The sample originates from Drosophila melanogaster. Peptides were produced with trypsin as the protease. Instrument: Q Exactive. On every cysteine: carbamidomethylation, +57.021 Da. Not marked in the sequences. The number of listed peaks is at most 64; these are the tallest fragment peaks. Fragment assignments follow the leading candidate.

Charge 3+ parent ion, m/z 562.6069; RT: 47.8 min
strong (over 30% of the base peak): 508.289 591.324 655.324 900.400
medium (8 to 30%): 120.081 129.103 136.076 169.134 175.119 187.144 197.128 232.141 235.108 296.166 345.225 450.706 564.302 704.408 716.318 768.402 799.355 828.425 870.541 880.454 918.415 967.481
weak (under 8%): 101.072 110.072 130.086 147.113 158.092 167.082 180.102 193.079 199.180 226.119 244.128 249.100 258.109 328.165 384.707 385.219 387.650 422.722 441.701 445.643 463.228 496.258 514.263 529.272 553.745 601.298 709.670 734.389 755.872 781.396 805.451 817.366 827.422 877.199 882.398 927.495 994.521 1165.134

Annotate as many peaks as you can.
101.072 Q immonium, 120.081 b2-H2O++, 136.076 Y immonium, 158.092 y1-NH3, 175.119 y1, 232.141 y2, 258.109 int(QE), 296.166 y5-CH4SO++, 328.165 y5++, 345.225 y3, 384.707 y6++, 385.219 b3, 450.706 b8-H2O++, 508.289 y4, 514.263 b4, 591.324 y5-CH4SO, 601.298 b5, 655.324 y5, 704.408 y6-CH4SO, 716.318 b6, 768.402 y6, 799.355 b7-H2O, 805.451 y7-CH4SO, 817.366 b7, 900.400 b8-H2O, 918.415 b8

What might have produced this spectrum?
KQQESDTTIM[+15.9949]YLGR
How sure: fairly confident, 90%
Runners-up: none

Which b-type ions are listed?
b3, b4, b5, b6, b7 and b8.

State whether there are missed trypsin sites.
Uncut after K1; total 1.

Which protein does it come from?
ABC transporter domain-containing protein (Dmel\CG1801, Q9VRG5), residues 469 to 482.